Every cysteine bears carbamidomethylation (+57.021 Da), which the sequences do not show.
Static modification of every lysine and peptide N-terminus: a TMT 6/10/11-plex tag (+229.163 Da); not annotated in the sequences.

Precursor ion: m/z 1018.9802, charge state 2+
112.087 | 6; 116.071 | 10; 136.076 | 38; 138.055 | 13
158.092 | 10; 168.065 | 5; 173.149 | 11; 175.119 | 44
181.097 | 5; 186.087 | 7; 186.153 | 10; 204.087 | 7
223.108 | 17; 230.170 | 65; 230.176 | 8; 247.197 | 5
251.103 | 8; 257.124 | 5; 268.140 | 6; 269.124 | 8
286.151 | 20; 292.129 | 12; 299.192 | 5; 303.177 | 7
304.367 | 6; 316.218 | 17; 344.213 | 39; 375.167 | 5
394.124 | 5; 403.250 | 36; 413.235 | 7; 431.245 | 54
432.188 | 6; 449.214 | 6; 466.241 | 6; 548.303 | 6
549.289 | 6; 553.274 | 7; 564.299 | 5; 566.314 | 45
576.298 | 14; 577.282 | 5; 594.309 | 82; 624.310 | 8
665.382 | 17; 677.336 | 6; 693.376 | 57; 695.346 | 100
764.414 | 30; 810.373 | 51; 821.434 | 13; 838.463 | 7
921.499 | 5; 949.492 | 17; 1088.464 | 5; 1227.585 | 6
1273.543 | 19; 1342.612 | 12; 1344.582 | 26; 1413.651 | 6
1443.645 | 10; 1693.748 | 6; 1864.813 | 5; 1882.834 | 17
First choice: NSYVAGQYDDAASYQR
How sure: 99%
Modified residues: only the fixed ones | Elemental formula: C85[13C]4H130N23[15N]O31 | Monoisotopic mass: 2035.9438 Da | Mass error: +1.0 ppm | Bond coverage: 14 of 15 | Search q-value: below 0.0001 | Organism: Homo sapiens | Neutral mass: 2035.946 Da | Order taken from the database: Y8-D9
Interpreted peaks: 175.119 = y(1) +R, 303.177 = y(2) +Q, 466.241 = y(3) +Y, 553.274 = y(4) +S, 624.310 = y(5) +A, 695.346 = y(6) +A, 810.373 = y(7) +D, 1088.464 = y(9) +YD, 1273.543 = y(11) +GQ, 1344.582 = y(12) +A, 1443.645 = y(13) +V, 1693.748 = y(15) +SY, 344.213 = b(1) +N, 431.245 = b(2) +S, 594.309 = b(3) +Y, 693.376 = b(4) +V, 764.414 = b(5) +A, 821.434 = b(6) +G, 949.492 = b(7) +Q, 1227.585 = b(9) +YD, 1342.612 = b(10) +D, 1413.651 = b(11) +A, 158.092 = y(1)-NH3, 286.151 = y(2)-NH3, 449.214 = y(3)-NH3, 677.336 = y(6)-H2O, 413.235 = b(2)-H2O, 576.298 = b(3)-H2O, 577.282 = b(3)-NH3, 316.218 = a(1), 403.250 = a(2), 566.314 = a(3), 665.382 = a(4), 921.499 = a(7), 186.087 = int. GQ, 223.108 = int. SY-CO, 251.103 = int. SY, 257.124 = int. AGQ, 292.129 = int. QY, 394.124 = int. YDD, 112.087 = imm(R-NH3), 136.076 = imm(Y), 230.170 = whole tag

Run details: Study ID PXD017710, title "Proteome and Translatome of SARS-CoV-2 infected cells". This sample is of Homo sapiens origin. Sample conditions: run type: fraction series; material: cells; fraction: 2. For digestion, trypsin was used. Instrument and fragmentation method: Q Exactive HF, HCD.